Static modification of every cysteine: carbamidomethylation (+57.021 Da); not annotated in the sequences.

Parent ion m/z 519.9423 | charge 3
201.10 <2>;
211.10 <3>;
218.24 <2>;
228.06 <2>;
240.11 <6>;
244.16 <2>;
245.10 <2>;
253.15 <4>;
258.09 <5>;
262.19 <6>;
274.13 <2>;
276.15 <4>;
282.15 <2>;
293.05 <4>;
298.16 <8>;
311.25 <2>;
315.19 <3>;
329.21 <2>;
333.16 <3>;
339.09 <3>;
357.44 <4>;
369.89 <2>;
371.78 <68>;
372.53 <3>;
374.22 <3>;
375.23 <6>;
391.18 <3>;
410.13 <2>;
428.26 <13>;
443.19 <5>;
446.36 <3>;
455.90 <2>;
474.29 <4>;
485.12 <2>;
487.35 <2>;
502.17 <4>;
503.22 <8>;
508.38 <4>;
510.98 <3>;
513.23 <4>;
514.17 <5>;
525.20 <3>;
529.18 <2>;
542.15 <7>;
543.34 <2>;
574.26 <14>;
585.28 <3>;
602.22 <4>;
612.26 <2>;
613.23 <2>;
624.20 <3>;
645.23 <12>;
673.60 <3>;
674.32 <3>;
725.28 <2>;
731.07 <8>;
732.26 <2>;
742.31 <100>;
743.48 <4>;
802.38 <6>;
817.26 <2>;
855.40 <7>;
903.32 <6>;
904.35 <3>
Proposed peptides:
- ANEQVLTAEQVIDK (prob. 99%)
Calculated mass: 1556.8046 Da | Precursor mass error: +0.3 ppm | From protein: GTP pyrophosphokinase (relA, O54408) | Protein's organism: Bacillus subtilis | Observed mass: 1556.805 Da | Stretches of unproven order: A1-E3, A8-E9, D13-K14
Peak assignments:
262.19 y2
298.16 b3-NH3
315.19 b3
375.23 y3
443.19 b4
474.29 y4
542.15 b5
543.34 b5 iso1
602.22 y5
802.38 y7
903.32 y8
904.35 y8 iso1

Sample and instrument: Sample: Bacillus subtilis subsp. subtilis NCIB 3610 = ATCC 6051 = DSM 10. Sample details: strain: NCIB 3610; material: pellicle biofilm cells; time: 32 h. Enzyme: trypsin. Fragmentation technique: HCD. The fragment scans are low resolution (about ±0.5 m/z).